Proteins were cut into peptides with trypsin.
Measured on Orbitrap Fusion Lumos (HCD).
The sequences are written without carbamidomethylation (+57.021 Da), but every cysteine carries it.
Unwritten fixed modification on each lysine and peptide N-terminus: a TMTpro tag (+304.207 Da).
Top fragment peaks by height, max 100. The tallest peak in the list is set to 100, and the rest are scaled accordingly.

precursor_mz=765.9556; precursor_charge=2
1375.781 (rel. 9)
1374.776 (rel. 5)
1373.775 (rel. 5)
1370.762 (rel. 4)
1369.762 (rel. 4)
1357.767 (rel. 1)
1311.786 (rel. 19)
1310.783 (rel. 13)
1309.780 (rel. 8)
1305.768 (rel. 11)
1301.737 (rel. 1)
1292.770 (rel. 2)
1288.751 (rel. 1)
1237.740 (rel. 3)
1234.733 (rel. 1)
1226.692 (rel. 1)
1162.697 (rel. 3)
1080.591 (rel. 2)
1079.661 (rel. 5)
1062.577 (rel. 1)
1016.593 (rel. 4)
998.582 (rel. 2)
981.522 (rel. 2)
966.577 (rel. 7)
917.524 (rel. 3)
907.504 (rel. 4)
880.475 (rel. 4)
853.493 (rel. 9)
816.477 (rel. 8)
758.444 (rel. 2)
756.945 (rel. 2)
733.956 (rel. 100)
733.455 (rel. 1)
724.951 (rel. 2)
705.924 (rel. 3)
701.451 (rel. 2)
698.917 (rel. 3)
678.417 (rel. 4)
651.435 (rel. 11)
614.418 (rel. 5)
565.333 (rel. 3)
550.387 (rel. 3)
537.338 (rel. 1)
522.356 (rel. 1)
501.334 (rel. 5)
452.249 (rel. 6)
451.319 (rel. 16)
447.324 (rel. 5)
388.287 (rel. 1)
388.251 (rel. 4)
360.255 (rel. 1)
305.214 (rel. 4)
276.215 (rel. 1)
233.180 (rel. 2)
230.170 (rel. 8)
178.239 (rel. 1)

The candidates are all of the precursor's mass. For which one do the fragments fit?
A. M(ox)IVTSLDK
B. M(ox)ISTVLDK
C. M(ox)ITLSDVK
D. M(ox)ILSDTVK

D
Count of matched b and y ions: 6 for A, 6 for B, 8 for C and 12 for D.

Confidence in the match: 99%
Peak assignments: 451.319 = y1; 550.387 = y2; 651.435 = y3; 853.493 = y5; 966.577 = y6; 1079.661 = y7; 452.249 = b1; 565.333 = b2; 678.417 = b3; 880.475 = b5; 981.522 = b6; 1080.591 = b7; 501.334 = b2-CH4SO; 614.418 = b3-CH4SO; 701.451 = b4-CH4SO; 816.477 = b5-CH4SO; 917.524 = b6-CH4SO; 1016.593 = b7-CH4SO; 1062.577 = b7-H2O; 537.338 = a2; 733.956 = prec-CH4SO++; 756.945 = prec-H2O++; 305.214 = tag ion